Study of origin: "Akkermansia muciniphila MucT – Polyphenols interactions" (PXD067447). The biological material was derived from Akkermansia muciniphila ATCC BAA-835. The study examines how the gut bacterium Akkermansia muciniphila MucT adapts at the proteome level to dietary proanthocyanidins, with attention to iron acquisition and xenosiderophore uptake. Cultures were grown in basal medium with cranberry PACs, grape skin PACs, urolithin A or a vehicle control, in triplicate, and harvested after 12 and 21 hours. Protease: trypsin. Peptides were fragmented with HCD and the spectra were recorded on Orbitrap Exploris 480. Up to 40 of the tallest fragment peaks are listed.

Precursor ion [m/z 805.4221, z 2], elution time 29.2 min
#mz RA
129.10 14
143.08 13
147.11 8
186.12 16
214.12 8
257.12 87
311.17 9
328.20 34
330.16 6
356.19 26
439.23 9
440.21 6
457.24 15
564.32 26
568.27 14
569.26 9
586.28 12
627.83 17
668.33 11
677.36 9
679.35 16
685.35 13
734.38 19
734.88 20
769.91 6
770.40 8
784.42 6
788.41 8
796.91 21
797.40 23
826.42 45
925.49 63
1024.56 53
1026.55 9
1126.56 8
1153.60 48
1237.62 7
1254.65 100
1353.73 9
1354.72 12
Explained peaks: y1-H2O (129.10), b2 (143.08), y1 (147.11), int NV-CO (186.12), int NV (214.12), b3 (257.12), a4 (328.20), int VTE (330.16), b4 (356.19), b5-H2O (439.23), b5-NH3 (440.21), b5 (457.24), y5 (564.32), b6-H2O (568.27), b6 (586.28), y11(2+) (627.83), b7-NH3 (668.33), y12(2+) (677.36), y6 (679.35), b7 (685.35), y13(2+) (734.38), y13(2+) M+1 (734.88), y14(2+) (769.91), y14(2+) M+1 (770.40), b8 (784.42), p-NH3(2+) (796.91), y7 (826.42), y8 (925.49), y9 (1024.56), y10 (1153.60), y11-NH3 (1237.62), y11 (1254.65), y12 (1353.73), y12 M+1 (1354.72)
Likeliest peptide: AANVTEVVFDRGGFK (high)
Elemental formula: C72H112N20O22
Calculated monoisotopic mass: 1608.8260 Da
Explained intensity: 92%
Cleavages seen: 11 of 14
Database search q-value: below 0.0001
Protein match: Large ribosomal subunit protein uL18 (rplR, B2UQM6)
Residues: 87-101
Precursor neutral mass: 1608.830 Da
Residues whose order the peaks leave open: R11-F14